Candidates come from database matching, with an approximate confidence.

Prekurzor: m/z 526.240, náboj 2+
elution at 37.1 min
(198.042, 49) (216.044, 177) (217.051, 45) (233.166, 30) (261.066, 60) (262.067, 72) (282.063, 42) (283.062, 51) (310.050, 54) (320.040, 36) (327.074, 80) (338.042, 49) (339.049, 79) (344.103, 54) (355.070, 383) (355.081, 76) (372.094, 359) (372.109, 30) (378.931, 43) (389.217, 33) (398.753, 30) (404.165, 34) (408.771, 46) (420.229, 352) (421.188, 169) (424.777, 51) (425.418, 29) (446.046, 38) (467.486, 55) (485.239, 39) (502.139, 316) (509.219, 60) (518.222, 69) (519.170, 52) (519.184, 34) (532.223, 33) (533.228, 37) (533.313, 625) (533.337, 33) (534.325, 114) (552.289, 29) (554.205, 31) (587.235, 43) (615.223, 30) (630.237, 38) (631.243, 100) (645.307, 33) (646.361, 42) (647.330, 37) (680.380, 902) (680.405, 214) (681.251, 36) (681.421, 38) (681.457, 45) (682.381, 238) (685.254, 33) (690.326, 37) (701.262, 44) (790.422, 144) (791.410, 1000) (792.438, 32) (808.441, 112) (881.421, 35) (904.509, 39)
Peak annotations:
mz,ion
420.229,y3 +C[+57.0215]LK
533.313,y4 +L
680.380,y5 +F
808.441,y6 +Q
372.094,b2 +Y[+79.9663]Q
519.170,b3 +F
791.410,y6-NH3
355.070,b2-NH3
502.139,b3-NH3
615.223,b4-NH3
216.044,a1
344.103,a2
389.217,QFL internal
421.188,FLC[+57.0215] internal
Leading candidate: Y[+79.9663]QFLC[+57.0215]LK - 99%
Molecular formula: C46H71N10O14PS
Share of listed intensity explained: 62%
Backbone bonds with an ion: 4 of 6
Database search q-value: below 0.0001
Species: Homo sapiens
Observed mass: 1050.465 Da
Order not shown by the fragments: C5-K7

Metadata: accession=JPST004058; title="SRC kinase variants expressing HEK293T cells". The specimen is from Homo sapiens. Conditions of this sample: strain: HEK293T; material: cell lysate; extract: TiO2 phosphopeptide enrichment. The protease here was trypsin.